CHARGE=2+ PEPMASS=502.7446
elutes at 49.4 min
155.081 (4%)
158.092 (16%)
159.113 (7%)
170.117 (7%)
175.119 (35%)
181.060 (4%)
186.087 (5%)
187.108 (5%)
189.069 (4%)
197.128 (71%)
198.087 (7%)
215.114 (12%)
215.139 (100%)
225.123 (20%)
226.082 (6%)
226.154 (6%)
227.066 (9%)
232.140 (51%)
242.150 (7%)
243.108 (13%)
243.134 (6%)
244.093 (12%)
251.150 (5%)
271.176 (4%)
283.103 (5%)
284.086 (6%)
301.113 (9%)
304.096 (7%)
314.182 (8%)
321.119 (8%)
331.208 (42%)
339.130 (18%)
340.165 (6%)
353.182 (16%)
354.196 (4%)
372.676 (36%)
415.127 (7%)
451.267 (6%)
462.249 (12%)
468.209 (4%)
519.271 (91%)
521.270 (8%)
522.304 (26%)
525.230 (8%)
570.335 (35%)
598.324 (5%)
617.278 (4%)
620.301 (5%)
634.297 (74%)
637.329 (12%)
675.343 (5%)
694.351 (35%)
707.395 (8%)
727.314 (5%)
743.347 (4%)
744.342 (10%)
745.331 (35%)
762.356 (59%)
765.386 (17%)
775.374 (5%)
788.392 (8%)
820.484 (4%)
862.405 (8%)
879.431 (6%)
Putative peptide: EIQDGMVGR
Est. probability: 99%
Elemental formula: C40H69N13O15S
Calculated mass: 1003.4757 Da
Share of listed intensity explained: 62%
Protein match: tRNA-2-methylthio-N(6)-dimethylallyladenosine synthase (miaB, Q5LLM0)
Location: 375-383
Protein's organism: Ruegeria pomeroyi
Neutral mass: 1003.475 Da
Fragment assignments: 158.092 -> y_1-NH3; 175.119 -> y_1; 189.069 -> int. GM; 215.114 -> y_2-NH3; 215.139 -> a_2; 225.123 -> b_2-H2O; 232.140 -> y_2; 242.150 -> int. IQ; 243.134 -> b_2; 244.093 -> int. QD; 301.113 -> int. QDG; 304.096 -> int. DGM; 314.182 -> y_3-NH3; 331.208 -> y_3; 353.182 -> b_3-H2O; 372.676 -> y_7-H2O²⁺; 462.249 -> y_4; 468.209 -> b_4-H2O; 519.271 -> y_5; 525.230 -> b_5-H2O; 634.297 -> y_6; 744.342 -> y_7-H2O; 745.331 -> y_7-NH3; 762.356 -> y_7

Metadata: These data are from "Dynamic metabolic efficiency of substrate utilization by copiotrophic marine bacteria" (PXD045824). Species listed for the study: Alteromonas macleodii and Ruegeria pomeroyi DSS-3. The sample: strain: DSS-3; material: cells; medium: acetate. Protease used: trypsin. Measured on Orbitrap Fusion.